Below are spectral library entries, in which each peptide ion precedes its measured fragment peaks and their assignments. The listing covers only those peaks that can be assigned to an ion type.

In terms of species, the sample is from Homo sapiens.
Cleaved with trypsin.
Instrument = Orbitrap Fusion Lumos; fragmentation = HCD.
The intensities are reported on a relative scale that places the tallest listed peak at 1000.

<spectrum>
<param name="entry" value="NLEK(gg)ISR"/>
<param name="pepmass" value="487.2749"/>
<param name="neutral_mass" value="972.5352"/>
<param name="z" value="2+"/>
<mz_array>175.118 200.139 262.151 375.236 617.373 746.414</mz_array>
<intensity_array>153 806 139 260 476 1000</intensity_array>
<ion>"y1" "a2" "y2" "y3" "y4" "y5"</ion>
</spectrum>
Probability correct: 99%